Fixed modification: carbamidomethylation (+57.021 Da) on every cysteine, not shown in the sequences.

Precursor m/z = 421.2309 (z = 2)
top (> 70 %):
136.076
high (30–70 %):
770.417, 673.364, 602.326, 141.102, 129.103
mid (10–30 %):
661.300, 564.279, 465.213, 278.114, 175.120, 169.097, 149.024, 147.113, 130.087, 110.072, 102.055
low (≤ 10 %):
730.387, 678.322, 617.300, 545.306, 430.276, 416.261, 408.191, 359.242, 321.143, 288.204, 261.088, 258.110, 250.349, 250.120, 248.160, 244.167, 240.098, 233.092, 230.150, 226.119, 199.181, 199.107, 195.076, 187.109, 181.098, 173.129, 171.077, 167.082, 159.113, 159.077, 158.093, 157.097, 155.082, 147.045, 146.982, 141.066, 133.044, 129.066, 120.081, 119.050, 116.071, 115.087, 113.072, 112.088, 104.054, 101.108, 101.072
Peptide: APAGEQLR (prob. 99%)
Modifications: none | Formula: C35H60N12O12 | Share of listed intensity explained: 38% | Bond coverage: 7 of 7 | Protein: Nucleolar protein 6 (NOL6, Q9H6R4) | Location: 4-11 | Organism: Homo sapiens | Neutral mass: 840.447 Da | Termini: one end was not made by the enzyme
Peak labels: y1 175.120, y2 288.204, y3 416.261, y4 545.306, y5 602.326, y6 673.364, y7 770.417, b2 169.097, y1-NH3 158.093, b5-H2O 408.191, a2 141.102, internal PAG 226.119, internal AGE-H2O 240.098, internal AGE 258.110, immonium Q 101.072, immonium E 102.055, immonium R-NH3 112.088

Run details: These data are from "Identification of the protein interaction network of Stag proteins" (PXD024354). organism=Homo sapiens. Protease for the digest: trypsin. Mass spectrometer used: Q Exactive. Note that fragments of known charge are reported as if singly charged.